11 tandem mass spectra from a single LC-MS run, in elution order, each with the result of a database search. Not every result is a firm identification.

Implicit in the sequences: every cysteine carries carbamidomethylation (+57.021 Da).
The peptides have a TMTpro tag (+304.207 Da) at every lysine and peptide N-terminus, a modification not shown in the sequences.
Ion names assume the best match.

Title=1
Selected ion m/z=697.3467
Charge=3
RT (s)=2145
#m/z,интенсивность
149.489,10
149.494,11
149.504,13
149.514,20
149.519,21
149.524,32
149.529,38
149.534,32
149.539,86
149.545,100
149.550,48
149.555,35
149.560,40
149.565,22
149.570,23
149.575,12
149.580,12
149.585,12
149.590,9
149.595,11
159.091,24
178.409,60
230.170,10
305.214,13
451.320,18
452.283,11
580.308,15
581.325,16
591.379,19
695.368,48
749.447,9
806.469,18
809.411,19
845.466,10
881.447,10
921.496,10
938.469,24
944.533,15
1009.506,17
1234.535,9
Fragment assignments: 451.32 = y1 +K; 591.38 = y3 +GT[Dehydrated]; 749.45 = y5 +GT; 806.47 = y6 +G; 921.50 = y7 +D; 452.28 = b1 +F; 581.33 = b2 +E; 695.37 = b3 +N; 881.45 = b4 +W; 938.47 = b5 +G; 1009.51 = b6 +A; 159.09 = imm W; 305.21 = whole tag
Rank 1: FENWGACDGGTGT[Dehydrated]K
Estimated confidence: 80%
Lower-ranked matches: FENWGACDGGT[Dehydrated]GTK (confidence 5%)
Same sequence; the site is what is uncertain.

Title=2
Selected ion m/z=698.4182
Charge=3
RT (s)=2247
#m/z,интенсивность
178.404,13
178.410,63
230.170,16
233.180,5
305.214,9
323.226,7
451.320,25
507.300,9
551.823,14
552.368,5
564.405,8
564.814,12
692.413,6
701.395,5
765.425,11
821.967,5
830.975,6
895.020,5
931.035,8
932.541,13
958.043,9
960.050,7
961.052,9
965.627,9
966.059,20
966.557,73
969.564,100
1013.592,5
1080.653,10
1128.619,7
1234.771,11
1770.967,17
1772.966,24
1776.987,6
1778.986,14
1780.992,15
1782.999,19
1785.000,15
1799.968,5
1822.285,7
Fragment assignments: 451.32 = y1 +K; 564.41 = y2 +L; 1013.59 = y6; 507.30 = y6^2; 1128.62 = y7 +D; 564.81 = y7^2; 965.63 = b3 +LKD; 1080.65 = b4 +D; 701.40 = b7^2 +E[Cation:Na]VA; 765.43 = b8^2 +Q; 821.97 = b9^2 +L; 692.41 = parent-H2O^3; 305.21 = whole tag
Rank 1: LKDDEVAQLK + a sodium ion in place of a proton (+21.982 Da) (site open)
Estimated confidence: 90%

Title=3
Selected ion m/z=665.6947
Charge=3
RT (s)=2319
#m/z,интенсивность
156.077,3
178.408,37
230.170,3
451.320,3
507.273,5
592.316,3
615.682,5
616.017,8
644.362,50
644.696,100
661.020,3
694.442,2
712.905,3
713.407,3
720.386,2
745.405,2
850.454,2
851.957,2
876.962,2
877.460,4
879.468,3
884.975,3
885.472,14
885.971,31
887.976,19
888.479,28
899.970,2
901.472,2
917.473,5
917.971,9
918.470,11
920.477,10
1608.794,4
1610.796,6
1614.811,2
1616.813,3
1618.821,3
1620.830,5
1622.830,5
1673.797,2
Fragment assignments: 451.32 = y1 +K; 694.44 = y4 +GSV; 507.27 = b2 +SD; 720.39 = b4 +NV; 644.36 = parent-CH4SO^3; 644.70 = parent-CH4SO^3 isotope
Rank 1: SDNVLLGM[Oxidation]EGSVK with a sodium ion in place of a proton (+21.982 Da) (unlocalised)
Estimated confidence: 30%

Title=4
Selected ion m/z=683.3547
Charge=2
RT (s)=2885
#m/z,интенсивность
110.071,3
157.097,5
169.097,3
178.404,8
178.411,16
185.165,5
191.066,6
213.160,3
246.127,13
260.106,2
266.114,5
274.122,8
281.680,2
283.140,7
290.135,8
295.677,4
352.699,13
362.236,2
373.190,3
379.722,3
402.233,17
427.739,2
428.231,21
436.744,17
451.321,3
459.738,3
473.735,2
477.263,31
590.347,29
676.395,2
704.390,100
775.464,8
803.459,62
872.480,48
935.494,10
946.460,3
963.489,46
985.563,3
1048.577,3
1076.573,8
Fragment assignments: 191.07 = y2 +GD; 290.14 = y3 +V; 362.24 = b1 +G; 477.26 = b2 +D; 590.35 = b3 +I; 704.39 = b4 +N; 803.46 = b5 +V; 963.49 = b6 +C; 1076.57 = b7 +I; 946.46 = b6-NH3; 676.40 = a4; 775.46 = a5; 935.49 = a6; 1048.58 = a7; 157.10 = int. VG; 185.17 = int. IV-CO; 213.16 = int. IV; 246.13 = int. CI-CO; 260.11 = int. VC; 274.12 = int. CI; 373.19 = int. VCI
Rank 1: GDINVCIVGD
Estimated confidence: 99%

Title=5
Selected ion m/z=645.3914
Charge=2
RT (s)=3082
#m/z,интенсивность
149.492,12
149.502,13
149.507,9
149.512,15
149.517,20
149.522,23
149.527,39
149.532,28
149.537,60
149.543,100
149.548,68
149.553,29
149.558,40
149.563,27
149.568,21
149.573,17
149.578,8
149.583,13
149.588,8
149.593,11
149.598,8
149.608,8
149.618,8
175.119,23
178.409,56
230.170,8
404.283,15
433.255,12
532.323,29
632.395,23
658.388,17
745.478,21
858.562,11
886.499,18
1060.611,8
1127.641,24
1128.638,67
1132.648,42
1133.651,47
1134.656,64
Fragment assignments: 175.12 = y1 +R; 658.39 = y5; 886.50 = y7 +VE; 404.28 = b1 +V; 632.40 = b3 +VE; 745.48 = b4 +L; 858.56 = b5 +L
Rank 1: VVELLQER
Estimated confidence: 65%

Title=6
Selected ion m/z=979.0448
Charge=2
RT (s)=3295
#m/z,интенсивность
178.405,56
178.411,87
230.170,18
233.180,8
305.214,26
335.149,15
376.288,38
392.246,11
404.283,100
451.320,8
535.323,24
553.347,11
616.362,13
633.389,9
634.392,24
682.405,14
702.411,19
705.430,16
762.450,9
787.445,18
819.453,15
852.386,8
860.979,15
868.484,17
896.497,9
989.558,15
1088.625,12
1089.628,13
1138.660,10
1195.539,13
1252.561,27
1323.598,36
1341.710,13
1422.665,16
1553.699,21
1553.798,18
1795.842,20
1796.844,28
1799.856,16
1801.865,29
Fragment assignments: 451.32 = y1 +K; 682.41 = y4 +GSS; 868.48 = y5 +W; 392.25 = b1 +S; 633.39 = b3 +IQ; 819.45 = b5 +AD; 989.56 = b7 +GL; 1088.63 = b8 +V; 616.36 = b3-NH3; 305.21 = whole tag; 634.39 = b3 isotope; 1089.63 = b8 isotope
Rank 1: SIQADGLVWGSSK selected as M+1
Estimated confidence: 35%

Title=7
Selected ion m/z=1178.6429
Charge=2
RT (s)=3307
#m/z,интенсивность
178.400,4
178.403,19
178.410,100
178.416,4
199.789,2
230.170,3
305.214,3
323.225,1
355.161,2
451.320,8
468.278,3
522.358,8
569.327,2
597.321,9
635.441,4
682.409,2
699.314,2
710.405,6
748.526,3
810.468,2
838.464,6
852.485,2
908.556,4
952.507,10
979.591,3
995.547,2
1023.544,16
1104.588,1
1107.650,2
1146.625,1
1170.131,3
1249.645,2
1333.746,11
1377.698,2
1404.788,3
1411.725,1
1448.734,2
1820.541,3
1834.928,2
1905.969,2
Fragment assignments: 451.32 = y1 +K; 522.36 = y2 +A; 635.44 = y3 +L; 748.53 = y4 +L; 908.56 = y5 +C; 979.59 = y6 +A; 1107.65 = y7 +Q; 1333.75 = y9 +PE; 1404.79 = y10 +A; 468.28 = b1 +Y; 597.32 = b2 +E; 710.41 = b3 +I; 838.46 = b4 +Q; 952.51 = b5 +N; 1023.54 = b6 +A; 1249.65 = b8 +PE; 1377.70 = b9 +Q; 1448.73 = b10 +A; 1834.93 = b13 +CLL; 1905.97 = b14 +A; 569.33 = a2; 682.41 = a3; 810.47 = a4; 995.55 = a6; 1170.13 = parent-NH3^2; 355.16 = int. PEQ; 699.31 = int. PEQACL; 305.21 = whole tag
Rank 1: YEIQNAPEQACLLAK
Estimated confidence: 99%

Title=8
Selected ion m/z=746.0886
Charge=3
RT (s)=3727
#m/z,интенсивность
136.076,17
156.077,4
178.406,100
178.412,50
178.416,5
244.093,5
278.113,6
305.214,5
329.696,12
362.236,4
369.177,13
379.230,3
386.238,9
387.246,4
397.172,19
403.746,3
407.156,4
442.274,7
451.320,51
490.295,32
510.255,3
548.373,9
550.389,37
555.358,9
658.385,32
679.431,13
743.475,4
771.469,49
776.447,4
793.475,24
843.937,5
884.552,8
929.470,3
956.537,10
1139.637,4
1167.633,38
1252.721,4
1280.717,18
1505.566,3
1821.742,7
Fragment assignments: 451.32 = y1 +K; 550.39 = y2 +V; 679.43 = y3 +E; 793.48 = y4 +N; 956.54 = y5 +Y; 362.24 = b1 +G; 490.30 = b2 +Q; 658.39 = b4 +PA; 771.47 = b5 +I; 884.55 = b6 +I; 1167.63 = b9 +D[Dehydrated]GE; 1280.72 = b10 +L; 776.45 = y4-NH3; 743.48 = a5; 1139.64 = a9; 1252.72 = a10; 244.09 = int. NE; 278.11 = int. YN; 397.17 = int. ID[Dehydrated]GE; 407.16 = int. YNE; 136.08 = imm Y; 305.21 = whole tag
Rank 1: GQPAIID[Dehydrated]GELYNEVK
Estimated confidence: 45%
Lower-ranked matches: GQPAIIDGE[Dehydrated]LYNEVK (confidence 40%)
Same sequence; the site is what is uncertain.

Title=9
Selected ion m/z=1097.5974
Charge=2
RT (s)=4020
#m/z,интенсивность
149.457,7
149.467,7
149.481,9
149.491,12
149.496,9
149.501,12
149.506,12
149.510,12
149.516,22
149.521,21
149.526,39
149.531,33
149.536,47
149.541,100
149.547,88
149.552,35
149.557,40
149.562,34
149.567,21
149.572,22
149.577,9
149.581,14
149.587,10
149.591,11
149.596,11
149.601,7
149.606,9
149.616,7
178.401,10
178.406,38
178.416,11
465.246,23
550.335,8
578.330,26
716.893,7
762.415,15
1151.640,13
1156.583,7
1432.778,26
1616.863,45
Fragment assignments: 1151.64 = y10; 1432.78 = y13 +PPS; 716.89 = y13^2; 1616.86 = y15 +PS; 465.25 = b1 +C; 578.33 = b2 +L; 762.42 = b4 +PS; 550.34 = a2
Rank 1: CLPSPPSPPQEEIGLIR
Estimated confidence: 80%

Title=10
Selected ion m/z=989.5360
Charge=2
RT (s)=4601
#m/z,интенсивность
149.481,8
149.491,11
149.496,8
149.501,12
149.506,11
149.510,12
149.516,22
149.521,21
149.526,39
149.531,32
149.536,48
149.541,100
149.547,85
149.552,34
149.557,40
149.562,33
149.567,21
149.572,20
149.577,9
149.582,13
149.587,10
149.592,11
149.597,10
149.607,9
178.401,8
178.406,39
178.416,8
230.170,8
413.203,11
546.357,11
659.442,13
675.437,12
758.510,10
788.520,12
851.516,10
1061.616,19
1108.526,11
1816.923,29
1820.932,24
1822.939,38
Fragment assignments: 1108.53 = b7
Rank 1: GTQCVEQ[Deamidated]IQELVLR
Estimated confidence: 35%
Lower-ranked matches: GTQ[Deamidated]CVEQIQELVLR (confidence 15%)
Same sequence; the site is what is uncertain.

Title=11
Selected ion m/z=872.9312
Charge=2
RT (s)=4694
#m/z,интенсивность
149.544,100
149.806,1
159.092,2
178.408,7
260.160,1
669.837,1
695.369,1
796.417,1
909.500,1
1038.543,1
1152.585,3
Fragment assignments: 260.16 = y2 +LQ; 695.37 = b3 +DFQ; 796.42 = b4 +T; 909.50 = b5 +L; 1038.54 = b6 +E; 1152.59 = b7 +N; 159.09 = imm W
Rank 1: DFQTLENWM[Oxidation]LQ
Estimated confidence: 90%

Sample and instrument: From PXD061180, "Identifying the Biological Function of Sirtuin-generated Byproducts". Sample species: Homo sapiens. Sample details: strain: HCT116; material: cell lysate; extract: soluble fraction after 48-58 °C heat gradient; multiplexed treatments: water control, O-acetyl-ADP-ribose, ADP-ribose, nicotinamide, NAD, AMP (1 mM each). Cleavage enzyme: trypsin. For these measurements the instrument was Orbitrap Fusion Lumos and fragmentation was done by HCD.